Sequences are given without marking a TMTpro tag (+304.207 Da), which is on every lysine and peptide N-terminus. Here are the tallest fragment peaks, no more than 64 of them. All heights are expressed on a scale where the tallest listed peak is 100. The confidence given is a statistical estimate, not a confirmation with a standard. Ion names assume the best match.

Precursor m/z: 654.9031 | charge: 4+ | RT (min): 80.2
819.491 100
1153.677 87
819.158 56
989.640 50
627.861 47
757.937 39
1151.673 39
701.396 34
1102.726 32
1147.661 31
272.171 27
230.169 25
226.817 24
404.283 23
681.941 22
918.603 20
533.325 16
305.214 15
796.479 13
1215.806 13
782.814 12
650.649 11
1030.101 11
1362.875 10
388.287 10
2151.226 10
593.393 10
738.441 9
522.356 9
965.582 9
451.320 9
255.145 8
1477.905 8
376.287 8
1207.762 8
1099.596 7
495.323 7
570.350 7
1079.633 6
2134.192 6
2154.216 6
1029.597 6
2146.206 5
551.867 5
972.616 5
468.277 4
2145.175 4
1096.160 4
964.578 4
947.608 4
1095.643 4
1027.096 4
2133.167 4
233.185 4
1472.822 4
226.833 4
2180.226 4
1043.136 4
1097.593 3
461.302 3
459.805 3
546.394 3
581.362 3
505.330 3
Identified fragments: 272.171 -> y2, 918.603 -> y5, 459.805 -> y5++, 989.640 -> y6, 495.323 -> y6++, 1102.726 -> y7, 551.867 -> y7++, 1215.806 -> y8, 1362.875 -> y9, 681.941 -> y9++, 1477.905 -> y10, 738.441 -> y14+++, 404.283 -> b1, 533.325 -> b2, 570.350 -> b5++, 627.861 -> b6++, 701.396 -> b7++, 757.937 -> b8++, 255.145 -> y2-NH3, 972.616 -> y6-NH3, 376.287 -> a1, 505.330 -> a2, 650.649 -> precursor-NH3++++, 546.394 -> LK internal, 305.214 -> intact tag
Match: VESSKDFLIATLKPR
Est. probability: 0.99
Molecular formula: C101[13C]21H205N23[15N]6O32
Calculated mass: 2615.5832 Da
Precursor error: +0.0 ppm
Explained intensity: 43%
Observed mass: 2615.583 Da
Order not shown by the fragments: S3-K5, T11-K13, P14-R15

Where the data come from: Enzyme: trypsin. The experiment used Orbitrap Fusion Lumos as its mass spectrometer.